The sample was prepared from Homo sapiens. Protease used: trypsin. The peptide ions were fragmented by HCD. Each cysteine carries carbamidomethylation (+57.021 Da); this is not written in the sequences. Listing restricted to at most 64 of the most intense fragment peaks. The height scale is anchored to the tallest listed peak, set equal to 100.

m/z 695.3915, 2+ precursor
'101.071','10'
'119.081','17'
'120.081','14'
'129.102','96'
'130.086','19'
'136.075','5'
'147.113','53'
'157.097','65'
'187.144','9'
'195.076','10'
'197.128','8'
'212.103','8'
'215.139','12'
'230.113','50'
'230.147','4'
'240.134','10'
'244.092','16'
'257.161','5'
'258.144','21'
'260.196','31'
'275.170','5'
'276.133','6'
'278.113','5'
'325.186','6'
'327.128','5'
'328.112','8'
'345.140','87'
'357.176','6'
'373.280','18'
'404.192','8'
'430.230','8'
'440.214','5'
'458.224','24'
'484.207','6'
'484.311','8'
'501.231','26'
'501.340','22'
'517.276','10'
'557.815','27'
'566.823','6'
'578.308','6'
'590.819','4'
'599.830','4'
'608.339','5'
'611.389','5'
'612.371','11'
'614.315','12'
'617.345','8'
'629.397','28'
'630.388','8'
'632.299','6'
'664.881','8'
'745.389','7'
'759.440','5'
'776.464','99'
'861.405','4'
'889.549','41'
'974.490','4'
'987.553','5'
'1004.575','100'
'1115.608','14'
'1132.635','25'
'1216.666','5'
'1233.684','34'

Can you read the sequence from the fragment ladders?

The precursor ion (m/z 695.3915, charge 2+) has a neutral mass of 1388.768 Da.

The y series goes from the C-terminus, and its starting value is water plus a proton (19.018):
y1 147.113: +128.095 = K
y2 260.196: +113.083 = L/I
y3 373.280: +113.084 = L/I
y4 501.340: +128.060 = Q
y5 629.397: +128.057 = Q
y6 776.464: +147.067 = F
y7 889.549: +113.085 = L/I
y8 1004.575: +115.026 = D
y9 1132.635: +128.060 = Q
y10 1233.684: +101.049 = T
From the final y ion to the whole peptide (MH+): 156.09 = a mass that would fit R, or G + V

Starting from a proton (1.007), the b series reads from the N-terminus:
b? 157.097: +156.090 = a mass that would fit R, or G + V
b? 258.144: +101.047 = T
b? 501.231: +243.087 = a mass that would fit D + Q, or E + N, or G + W
b? 614.315: +113.084 = L/I

Putting the steps together: <156.090>TQDLFQQLLK. This is not a full sequence. Any L could be I.

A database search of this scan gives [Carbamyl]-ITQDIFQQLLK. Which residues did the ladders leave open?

The gap of 156.090 is [Carbamyl]-I, calculated 156.090.
Peptide mass: 1388.766 Da (calculated).

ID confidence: almost certain, 99%
Interpreted peaks:
1004.575,y8
776.464,y6
129.102,a1
345.140,int. TQD
157.097,b1
147.113,y1
230.113,int. TQ
889.549,y7
1233.684,y10
260.196,y2
629.397,y5
557.815,y9-H2O(2+)
501.231,b4
1132.635,y9
458.224,int. TQDI
501.340,y4
258.144,b2
130.086,y1-NH3
373.280,y3
244.092,int. QD
120.081,imm. F
1115.608,y9-NH3
614.315,b5
612.371,y5-NH3
101.071,imm. Q
517.276,int. IFQQ
240.134,b2-H2O
404.192,int. FQQ
484.311,y4-NH3
212.103,int. TQ-H2O
617.345,y10(2+)
276.133,int. FQ
484.207,b4-NH3
566.823,y9(2+)
357.176,int. QDI
987.553,y8-NH3
608.339,y10-H2O(2+)
759.440,y6-NH3
1216.666,y10-NH3
327.128,int. TQD-H2O
230.147,a2